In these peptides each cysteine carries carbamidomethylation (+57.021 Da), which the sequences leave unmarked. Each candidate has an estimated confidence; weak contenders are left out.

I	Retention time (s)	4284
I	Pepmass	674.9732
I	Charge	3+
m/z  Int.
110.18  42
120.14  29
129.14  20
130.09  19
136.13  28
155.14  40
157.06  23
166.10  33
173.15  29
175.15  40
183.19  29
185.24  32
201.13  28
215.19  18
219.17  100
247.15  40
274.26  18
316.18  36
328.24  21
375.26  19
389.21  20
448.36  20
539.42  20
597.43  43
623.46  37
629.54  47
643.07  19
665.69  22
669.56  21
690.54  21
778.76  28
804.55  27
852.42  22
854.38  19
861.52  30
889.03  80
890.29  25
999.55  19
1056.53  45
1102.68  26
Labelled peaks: imm(H) 110.18; imm(F) 120.14; imm(Y) 136.13; y(1)-H2O 157.06; y(1) 175.15; a(2) 219.17; b(2) 247.15; y(2) 274.26; y(3) 375.26; y(10)^2 597.43; y(5) 623.46; y(13)^2 778.76; y(7) 852.42; y(15)^2 889.03; y(8) 999.55; y(9) 1056.53
Candidate peptides:
1. M(ox)VGYSFEHGFNDTFTVR (99%)
Elemental formula: C91H127N23O28S
Precursor error: +1.8 ppm
Intensity explained: 50%
Cleavages seen: 10 of 16
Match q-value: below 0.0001
Observed mass: 2021.898 Da
Residues the ladder does not order: M1-V2, G3-Y4, S5-E7, N11-D12, T13-F14

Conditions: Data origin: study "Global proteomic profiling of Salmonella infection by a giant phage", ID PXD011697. The analysed material came from Salmonella phage SPN3US. Protein digestion was performed with trypsin. MS used: Orbitrap Fusion Lumos. MS2 resolution: low (0.5 m/z tolerance).